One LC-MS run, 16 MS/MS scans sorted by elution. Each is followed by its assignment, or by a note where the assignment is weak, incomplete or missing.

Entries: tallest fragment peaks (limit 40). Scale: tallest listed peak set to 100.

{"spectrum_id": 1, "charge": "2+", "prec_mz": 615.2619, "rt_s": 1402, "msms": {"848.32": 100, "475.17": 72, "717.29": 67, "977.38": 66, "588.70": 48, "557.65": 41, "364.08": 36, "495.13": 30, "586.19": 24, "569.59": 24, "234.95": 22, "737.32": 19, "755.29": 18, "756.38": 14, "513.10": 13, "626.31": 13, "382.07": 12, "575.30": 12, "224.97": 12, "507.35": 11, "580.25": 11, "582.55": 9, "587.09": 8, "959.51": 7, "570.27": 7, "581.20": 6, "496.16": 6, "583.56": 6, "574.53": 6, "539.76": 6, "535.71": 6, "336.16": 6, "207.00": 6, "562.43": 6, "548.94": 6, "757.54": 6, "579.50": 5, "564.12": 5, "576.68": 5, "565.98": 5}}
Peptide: N(deam)HEMLEGNER
Estimated confidence: near certain, 99%
Alternative assignments: none found
Annotation: 475.17 [y4], 717.29 [y6], 848.32 [y7], 977.38 [y8], 557.65 [y9++], 382.07 [b3], 513.10 [b4], 626.31 [b5], 755.29 [b6], 586.19 [y5-H2O], 959.51 [y8-H2O], 234.95 [b2-H2O], 364.08 [b3-H2O], 495.13 [b4-H2O], 737.32 [b6-H2O], 224.97 [a2]

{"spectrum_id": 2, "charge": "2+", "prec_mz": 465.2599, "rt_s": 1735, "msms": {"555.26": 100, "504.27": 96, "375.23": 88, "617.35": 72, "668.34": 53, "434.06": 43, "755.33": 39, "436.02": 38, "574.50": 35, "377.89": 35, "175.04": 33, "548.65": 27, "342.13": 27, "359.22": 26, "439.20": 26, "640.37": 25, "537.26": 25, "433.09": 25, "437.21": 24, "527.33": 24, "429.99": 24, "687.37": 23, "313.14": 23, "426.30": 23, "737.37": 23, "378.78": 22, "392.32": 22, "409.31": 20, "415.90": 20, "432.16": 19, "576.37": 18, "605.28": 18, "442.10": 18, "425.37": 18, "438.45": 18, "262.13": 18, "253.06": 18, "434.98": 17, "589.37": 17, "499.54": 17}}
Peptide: (fo)-QRIEISR
Estimated confidence: very likely, 90%
Alternative assignments: none found
Annotation: 175.04 [y1], 262.13 [y2], 375.23 [y3], 504.27 [y4], 617.35 [y5], 313.14 [b2], 426.30 [b3], 555.26 [b4], 668.34 [b5], 755.33 [b6], 537.26 [b4-H2O], 737.37 [b6-H2O], 640.37 [a5]

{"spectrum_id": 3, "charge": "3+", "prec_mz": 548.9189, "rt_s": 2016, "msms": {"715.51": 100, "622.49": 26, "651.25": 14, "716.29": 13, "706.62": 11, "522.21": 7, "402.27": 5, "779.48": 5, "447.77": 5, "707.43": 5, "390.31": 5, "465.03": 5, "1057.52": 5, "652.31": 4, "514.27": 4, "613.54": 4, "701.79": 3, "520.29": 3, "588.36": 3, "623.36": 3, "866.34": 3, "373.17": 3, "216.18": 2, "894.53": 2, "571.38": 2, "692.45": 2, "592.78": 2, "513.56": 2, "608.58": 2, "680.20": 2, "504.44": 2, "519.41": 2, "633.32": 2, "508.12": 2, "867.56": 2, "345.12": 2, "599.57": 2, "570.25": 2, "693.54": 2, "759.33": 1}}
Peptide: SKWWYDKGEC(pam)GSK
Estimated confidence: likely, 70%
Alternative assignments: none found
Annotation: 651.25 [y6], 390.31 [y7++], 894.53 [y8], 447.77 [y8++], 1057.52 [y9], 622.49 [y10++], 715.51 [y11++], 402.27 [b3], 588.36 [b4], 866.34 [b6], 571.38 [b4-NH3], 706.62 [b11++ or y11-H2O++], 652.31 [y6 iso1]

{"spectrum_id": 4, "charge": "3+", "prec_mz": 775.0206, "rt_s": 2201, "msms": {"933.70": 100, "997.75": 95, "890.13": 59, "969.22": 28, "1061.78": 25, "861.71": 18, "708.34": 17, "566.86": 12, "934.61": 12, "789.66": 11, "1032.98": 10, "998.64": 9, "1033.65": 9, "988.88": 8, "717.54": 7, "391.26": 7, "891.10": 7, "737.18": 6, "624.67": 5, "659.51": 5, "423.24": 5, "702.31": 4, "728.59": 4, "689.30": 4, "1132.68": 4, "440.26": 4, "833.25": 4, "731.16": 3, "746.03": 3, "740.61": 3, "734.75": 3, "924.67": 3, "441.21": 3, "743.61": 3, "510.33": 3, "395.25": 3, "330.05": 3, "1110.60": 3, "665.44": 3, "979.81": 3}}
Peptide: NSGAGASGGSGSGEN(deam)GRVVSQDFPK
Estimated confidence: very likely, 90%
Alternative assignments: none found
Protein match: Glutamate receptor 1 (Gria1, P23818)
Annotation: 391.26 [y3], 1132.68 [y10], 566.86 [y10++], 717.54 [y13++], 789.66 [y15++], 833.25 [y16++], 861.71 [y17++], 890.13 [y18++], 933.70 [y19++], 969.22 [y20++], 997.75 [y21++], 1032.98 [y22++], 1061.78 [y23++], 330.05 [b4], 440.26 [b6-H2O], 708.34 [y23+++ or y13-H2O++]

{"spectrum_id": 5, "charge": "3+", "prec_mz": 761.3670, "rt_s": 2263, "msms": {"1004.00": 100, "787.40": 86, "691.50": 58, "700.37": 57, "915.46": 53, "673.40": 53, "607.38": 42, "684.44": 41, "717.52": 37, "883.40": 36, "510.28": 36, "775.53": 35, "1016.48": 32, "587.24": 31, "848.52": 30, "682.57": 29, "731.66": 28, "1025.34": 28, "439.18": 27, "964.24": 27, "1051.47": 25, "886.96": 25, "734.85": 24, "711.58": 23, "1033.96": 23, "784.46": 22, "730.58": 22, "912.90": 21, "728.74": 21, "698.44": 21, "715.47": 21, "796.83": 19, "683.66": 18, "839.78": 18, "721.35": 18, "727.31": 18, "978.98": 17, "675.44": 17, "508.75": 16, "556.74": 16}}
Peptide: NT(-h2o)QNFKPAPATNTQNYATYR
Estimated confidence: likely, 75%
Alternative assignments: none found
Annotation: 439.18 [y3], 510.28 [y4], 673.40 [y5], 787.40 [y6], 915.46 [y7], 1016.48 [y8], 508.75 [y8++], 700.37 [y12++], 848.52 [y15++], 978.98 [y17++], 587.24 [b5], 715.47 [b6], 883.40 [b8], 1051.47 [b10], 684.44 [b13++], 886.96 [b16++], 1033.96 [y18-H2O++], 675.44 [b13-H2O++], 784.46 [y14++ or a7]

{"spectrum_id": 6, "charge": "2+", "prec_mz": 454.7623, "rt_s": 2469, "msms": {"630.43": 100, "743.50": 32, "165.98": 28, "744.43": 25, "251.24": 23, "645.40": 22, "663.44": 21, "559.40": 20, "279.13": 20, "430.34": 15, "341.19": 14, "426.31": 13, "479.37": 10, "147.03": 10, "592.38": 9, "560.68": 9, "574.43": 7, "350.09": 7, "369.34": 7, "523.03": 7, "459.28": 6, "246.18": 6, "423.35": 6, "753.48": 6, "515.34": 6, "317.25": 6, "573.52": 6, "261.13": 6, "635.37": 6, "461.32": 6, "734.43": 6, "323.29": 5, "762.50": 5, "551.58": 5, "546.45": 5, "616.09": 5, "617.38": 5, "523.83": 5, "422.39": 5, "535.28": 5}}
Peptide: (fo)-HLAELAVK
Estimated confidence: very likely, 90%
Alternative assignments: none found
Protein match: Protein shisa-9 (Shisa9, Q9CZN4)
Annotation: 147.03 [y1], 246.18 [y2], 317.25 [y3], 430.34 [y4], 559.40 [y5], 630.43 [y6], 743.50 [y7], 165.98 [b1], 279.13 [b2], 350.09 [b3], 479.37 [b4], 592.38 [b5], 663.44 [b6], 762.50 [b7], 261.13 [b2-H2O], 461.32 [b4-H2O], 574.43 [b5-H2O], 645.40 [b6-H2O], 251.24 [a2], 635.37 [a6], 734.43 [a7]

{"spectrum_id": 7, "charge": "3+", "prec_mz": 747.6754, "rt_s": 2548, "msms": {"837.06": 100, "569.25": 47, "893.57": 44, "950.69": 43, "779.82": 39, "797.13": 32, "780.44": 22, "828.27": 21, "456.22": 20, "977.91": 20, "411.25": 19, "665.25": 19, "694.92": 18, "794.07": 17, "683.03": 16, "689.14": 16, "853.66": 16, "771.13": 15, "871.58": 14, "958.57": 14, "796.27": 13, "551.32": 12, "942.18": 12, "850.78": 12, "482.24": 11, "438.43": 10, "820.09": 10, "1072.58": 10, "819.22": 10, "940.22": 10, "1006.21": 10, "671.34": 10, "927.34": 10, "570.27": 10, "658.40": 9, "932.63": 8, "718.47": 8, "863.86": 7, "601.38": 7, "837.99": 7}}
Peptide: (fo)-NAQNINPSSSQNSQNFATYK
Estimated confidence: very likely, 85%
Alternative assignments: none found
Protein match: Glutamate receptor 2 (Gria2, P23819)
Annotation: 411.25 [y3], 482.24 [y4], 958.57 [y8], 1072.58 [y9], 779.82 [y14++], 837.06 [y15++], 893.57 [y16++], 950.69 [y17++], 456.22 [b4], 569.25 [b5], 780.44 [b7], 551.32 [b5-H2O], 665.25 [b6-H2O], 871.58 [y7 or b16-H2O++], 570.27 [b5 iso1]

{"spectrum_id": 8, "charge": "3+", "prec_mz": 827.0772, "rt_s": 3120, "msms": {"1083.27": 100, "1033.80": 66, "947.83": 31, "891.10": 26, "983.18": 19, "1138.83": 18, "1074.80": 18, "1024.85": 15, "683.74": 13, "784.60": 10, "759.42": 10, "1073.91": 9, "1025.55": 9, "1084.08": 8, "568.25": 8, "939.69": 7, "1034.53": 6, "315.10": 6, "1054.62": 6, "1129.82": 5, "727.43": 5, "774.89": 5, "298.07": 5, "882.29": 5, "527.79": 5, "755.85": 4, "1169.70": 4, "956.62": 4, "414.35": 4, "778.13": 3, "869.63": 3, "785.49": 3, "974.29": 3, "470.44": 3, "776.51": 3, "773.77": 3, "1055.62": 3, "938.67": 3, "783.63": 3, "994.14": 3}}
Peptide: WQVTAINVGN(deam)INNDKKDETYR
Estimated confidence: toss-up, 45%
Alternative assignments: WQVTAINVGNINN(deam)DKKDETYR [toss-up, 45%]; WQVTAIN(deam)VGNINNDKKDETYR [long shot, 5%]
The fragments leave the site open.
Annotation under the best match: 939.69 [y7], 470.44 [y7++], 1054.62 [y8], 527.79 [y8++], 755.85 [y12++], 784.60 [y13++], 891.10 [y15++], 947.83 [y16++], 983.18 [y17++], 1033.80 [y18++], 1083.27 [y19++], 315.10 [b2], 414.35 [b3], 956.62 [b17++], 938.67 [y16-H2O++], 298.07 [b2-NH3], 759.42 [y20-H2O+++ or y20-NH3+++], 1024.85 [y18-H2O++ or y18-NH3++], 1055.62 [y8 iso1]

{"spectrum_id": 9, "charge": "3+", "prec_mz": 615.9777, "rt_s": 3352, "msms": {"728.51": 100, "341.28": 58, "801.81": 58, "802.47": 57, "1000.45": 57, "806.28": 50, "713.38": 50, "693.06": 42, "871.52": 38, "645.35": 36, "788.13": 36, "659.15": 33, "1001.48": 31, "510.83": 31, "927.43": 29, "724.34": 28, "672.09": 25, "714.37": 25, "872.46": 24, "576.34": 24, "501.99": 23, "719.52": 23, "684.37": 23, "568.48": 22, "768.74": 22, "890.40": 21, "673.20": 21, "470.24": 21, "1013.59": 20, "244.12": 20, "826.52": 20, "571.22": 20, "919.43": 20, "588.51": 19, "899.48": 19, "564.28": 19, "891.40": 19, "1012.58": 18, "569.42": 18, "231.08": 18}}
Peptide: DRGS(fo)SAGFLTLHNAFPK
Estimated confidence: long shot, 35%
Alternative assignments: DRGSS(fo)AGFLTLHNAFPK [long shot, 35%]; (fo)-DRGSSAGFLTLHNAFPK [long shot, 10%]
The fragments leave the site open.
Annotation under the best match: 244.12 [y2], 576.34 [y5], 713.38 [y6], 826.52 [y7], 927.43 [y8], 788.13 [y15++], 659.15 [b7], 806.28 [b8], 919.43 [b9], 510.83 [b10++], 693.06 [b13++], 728.51 [b14++], 801.81 [b15++], 719.52 [b14-H2O++], 714.37 [y6 iso1]

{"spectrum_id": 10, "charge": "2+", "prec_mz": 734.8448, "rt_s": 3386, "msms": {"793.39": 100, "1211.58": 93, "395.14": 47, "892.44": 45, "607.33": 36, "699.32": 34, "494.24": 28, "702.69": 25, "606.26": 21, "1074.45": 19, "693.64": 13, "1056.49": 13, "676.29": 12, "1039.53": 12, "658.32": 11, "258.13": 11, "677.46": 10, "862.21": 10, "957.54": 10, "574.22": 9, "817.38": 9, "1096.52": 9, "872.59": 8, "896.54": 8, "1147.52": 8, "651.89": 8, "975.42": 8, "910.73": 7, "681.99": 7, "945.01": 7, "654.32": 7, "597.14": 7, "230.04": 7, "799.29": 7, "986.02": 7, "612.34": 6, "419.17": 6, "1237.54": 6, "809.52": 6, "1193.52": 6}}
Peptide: AWN(deam)GM(ox)VGELVYGR
Estimated confidence: near certain, 99%
Alternative assignments: none found
Annotation: 395.14 [y3], 494.24 [y4], 607.33 [y5], 793.39 [y7], 892.44 [y8], 1039.53 [y9], 1096.52 [y10], 1211.58 [y11], 606.26 [y11++], 699.32 [y12++], 258.13 [b2], 676.29 [b6], 862.21 [b8], 975.42 [b9], 1074.45 [b10], 1237.54 [b11], 1193.52 [y11-H2O], 658.32 [b6-H2O], 1056.49 [b10-H2O], 230.04 [a2]

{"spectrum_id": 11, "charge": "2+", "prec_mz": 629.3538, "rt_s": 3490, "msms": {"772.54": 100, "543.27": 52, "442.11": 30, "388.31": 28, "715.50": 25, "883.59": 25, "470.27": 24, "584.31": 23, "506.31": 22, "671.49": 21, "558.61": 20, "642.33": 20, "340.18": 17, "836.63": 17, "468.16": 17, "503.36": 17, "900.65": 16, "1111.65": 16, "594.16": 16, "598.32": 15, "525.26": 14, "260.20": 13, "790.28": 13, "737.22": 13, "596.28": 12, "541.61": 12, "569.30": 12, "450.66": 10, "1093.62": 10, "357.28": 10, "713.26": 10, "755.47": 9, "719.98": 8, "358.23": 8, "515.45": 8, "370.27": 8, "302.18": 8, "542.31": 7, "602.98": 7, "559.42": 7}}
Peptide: (fo)-LSEQGVLDKLK
Estimated confidence: very likely, 90%
Alternative assignments: none found
Annotation: 260.20 [y2], 388.31 [y3], 503.36 [y4], 715.50 [y6], 772.54 [y7], 900.65 [y8], 515.45 [y9++], 543.27 [b5], 642.33 [b6], 755.47 [b7], 1111.65 [b10], 370.27 [y3-H2O], 883.59 [y8-NH3], 442.11 [y8-H2O++], 340.18 [b3-H2O], 468.16 [b4-H2O], 525.26 [b5-H2O], 1093.62 [b10-H2O]

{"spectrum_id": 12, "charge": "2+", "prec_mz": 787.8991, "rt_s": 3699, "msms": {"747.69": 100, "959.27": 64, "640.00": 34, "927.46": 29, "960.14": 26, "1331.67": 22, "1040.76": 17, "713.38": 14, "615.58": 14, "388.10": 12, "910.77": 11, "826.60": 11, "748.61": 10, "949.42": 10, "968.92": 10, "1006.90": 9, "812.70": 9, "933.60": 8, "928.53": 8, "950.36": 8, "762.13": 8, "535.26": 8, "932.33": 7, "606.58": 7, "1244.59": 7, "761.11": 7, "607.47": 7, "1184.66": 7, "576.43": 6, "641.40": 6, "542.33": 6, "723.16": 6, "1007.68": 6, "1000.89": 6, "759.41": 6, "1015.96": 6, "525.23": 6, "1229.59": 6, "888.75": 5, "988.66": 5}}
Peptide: GS(fo)SAGFLTLHNAFPK
Estimated confidence: toss-up, 45%
Alternative assignments: GSS(fo)AGFLTLHNAFPK [toss-up, 40%]
The fragments leave the site open.
Annotation under the best match: 576.43 [y5], 713.38 [y6], 826.60 [y7], 927.46 [y8], 1040.76 [y9], 1244.59 [y11], 759.41 [y14++], 388.10 [b5], 535.26 [b6], 1184.66 [b12], 1331.67 [b13], 928.53 [y8 iso1]

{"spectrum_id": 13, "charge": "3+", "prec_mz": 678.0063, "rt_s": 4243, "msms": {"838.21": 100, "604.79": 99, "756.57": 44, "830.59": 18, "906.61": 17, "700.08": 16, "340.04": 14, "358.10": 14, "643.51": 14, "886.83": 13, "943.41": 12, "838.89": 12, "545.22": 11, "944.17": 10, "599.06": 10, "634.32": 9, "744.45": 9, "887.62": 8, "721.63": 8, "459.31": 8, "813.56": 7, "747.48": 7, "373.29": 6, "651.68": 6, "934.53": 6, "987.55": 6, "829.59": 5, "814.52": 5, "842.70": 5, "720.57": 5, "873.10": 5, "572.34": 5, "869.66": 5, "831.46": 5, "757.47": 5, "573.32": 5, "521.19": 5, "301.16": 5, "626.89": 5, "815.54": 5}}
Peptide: GYHYIIANLGFTDGDLLK with a sodium ion in place of a proton (+21.982 Da); the site is not settled
Estimated confidence: very likely, 90%
Alternative assignments: none found
Annotation: 373.29 [y3], 545.22 [y5], 987.55 [y9], 643.51 [y12++], 700.08 [y13++], 756.57 [y14++], 838.21 [y15++], 906.61 [y16++], 604.79 [y16+++], 358.10 [b3], 521.19 [b4], 634.32 [b5], 747.48 [b6], 744.45 [b13++], 830.59 [b15++], 886.83 [b16++], 943.41 [b17++], 340.04 [b3-H2O], 934.53 [b17-H2O++]

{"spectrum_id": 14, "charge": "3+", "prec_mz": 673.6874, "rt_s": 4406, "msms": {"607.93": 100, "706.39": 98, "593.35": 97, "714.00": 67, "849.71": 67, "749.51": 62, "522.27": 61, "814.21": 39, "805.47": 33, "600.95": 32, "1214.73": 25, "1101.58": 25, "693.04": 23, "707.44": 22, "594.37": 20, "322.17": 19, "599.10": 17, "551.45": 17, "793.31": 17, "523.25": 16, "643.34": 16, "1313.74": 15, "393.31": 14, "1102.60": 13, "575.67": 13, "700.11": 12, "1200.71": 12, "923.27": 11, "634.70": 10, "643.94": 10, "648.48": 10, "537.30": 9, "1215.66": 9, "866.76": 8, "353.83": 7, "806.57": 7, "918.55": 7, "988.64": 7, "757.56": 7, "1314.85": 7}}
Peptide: (fo)-YTSALTHDAILVIAEAFR
Estimated confidence: toss-up, 40%
Alternative assignments: YTS(fo)ALTHDAILVIAEAFR [long shot, 20%]; YT(fo)SALTHDAILVIAEAFR [long shot, 10%]; YTSALT(fo)HDAILVIAEAFR [long shot, 10%]
The fragments leave the site open.
Annotation under the best match: 322.17 [y2], 393.31 [y3], 522.27 [y4], 593.35 [y5], 706.39 [y6], 353.83 [y6++], 805.47 [y7], 918.55 [y8], 988.64 [b9], 1101.58 [b10], 551.45 [b10++], 1214.73 [b11], 607.93 [b11++], 1313.74 [b12], 714.00 [b13++], 749.51 [b14++], 814.21 [b15++], 849.71 [b16++], 923.27 [b17++], 1200.71 [y11-NH3], 599.10 [b11-H2O++], 648.48 [b12-H2O++], 523.25 [y4 iso1], 594.37 [y5 iso1], 707.44 [y6 iso1], 806.57 [y7 iso1], 1215.66 [b11 iso1], 1314.85 [b12 iso1]

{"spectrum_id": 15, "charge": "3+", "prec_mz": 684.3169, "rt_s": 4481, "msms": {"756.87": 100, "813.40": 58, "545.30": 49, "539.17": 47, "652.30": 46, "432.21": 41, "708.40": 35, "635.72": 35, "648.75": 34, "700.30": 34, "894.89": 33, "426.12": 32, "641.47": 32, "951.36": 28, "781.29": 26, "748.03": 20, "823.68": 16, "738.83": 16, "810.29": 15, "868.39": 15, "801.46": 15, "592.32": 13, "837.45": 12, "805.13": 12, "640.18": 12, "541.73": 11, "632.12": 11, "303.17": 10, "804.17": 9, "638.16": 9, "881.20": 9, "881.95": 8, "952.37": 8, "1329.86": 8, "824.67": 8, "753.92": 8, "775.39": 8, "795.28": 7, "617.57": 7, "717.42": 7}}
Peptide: (fo)-YAYLLESTMNEYIEQR
Estimated confidence: very likely, 85%
Alternative assignments: none found
Annotation: 303.17 [y2], 432.21 [y3], 545.30 [y4], 708.40 [y5], 837.45 [y6], 951.36 [y7], 592.32 [y9++], 635.72 [y10++], 700.30 [y11++], 756.87 [y12++], 813.40 [y13++], 894.89 [y14++], 426.12 [b3], 539.17 [b4], 652.30 [b5], 781.29 [b6], 868.39 [b7], 753.92 [b12++], 810.29 [b13++], 748.03 [y12-H2O++], 801.46 [b13-H2O++], 541.73 [y8++ or b9-H2O++], 952.37 [y7 iso1]

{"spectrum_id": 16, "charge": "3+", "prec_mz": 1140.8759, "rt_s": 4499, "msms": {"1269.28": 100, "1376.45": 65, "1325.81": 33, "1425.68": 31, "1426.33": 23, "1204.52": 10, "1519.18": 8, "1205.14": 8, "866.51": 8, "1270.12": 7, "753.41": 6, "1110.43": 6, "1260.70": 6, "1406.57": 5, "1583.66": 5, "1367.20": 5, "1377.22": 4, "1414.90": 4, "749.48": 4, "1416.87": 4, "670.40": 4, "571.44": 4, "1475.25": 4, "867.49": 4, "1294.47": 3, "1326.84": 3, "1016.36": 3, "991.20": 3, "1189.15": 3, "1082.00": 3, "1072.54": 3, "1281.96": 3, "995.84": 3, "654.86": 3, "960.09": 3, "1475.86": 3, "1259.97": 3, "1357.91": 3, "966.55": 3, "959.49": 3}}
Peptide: GVVESVVTIEDDFITVVQTTTDEGES(fo)GSHSVR
Estimated confidence: long shot, 5%
Alternative assignments: GVVESVVTIEDDFITVVQTT(fo)TDEGESGSHSVR [long shot, 5%]; GVVESVVTIEDDFITVVQT(fo)TTDEGESGSHSVR [long shot, 5%]; GVVESVVTIEDDFITVVQTTTDEGESGS(fo)HSVR [long shot, 5%]
The fragments leave the site open.
Annotation under the best match: 1072.54 [y10], 959.49 [y18++], 1204.52 [y22++], 1269.28 [y23++], 1325.81 [y24++], 1376.45 [y25++], 1425.68 [y26++], 1475.25 [y27++], 1519.18 [y28++], 571.44 [b6], 670.40 [b7], 753.41 [b8-H2O], 866.51 [b9-H2O], 867.49 [b9-H2O iso1]

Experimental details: Species listed for the study: Mus musculus and Rattus norvegicus. Sample details: method: Orbitrap Elite, nanoLC-MS/MS, CID top-10, positive; genotype: wild type; treatment: affinity purification with anti-GluA1-4 antibody mix. Digestion enzyme: trypsin. Dissociation method: CID. MS2 resolution: low (0.5 m/z tolerance).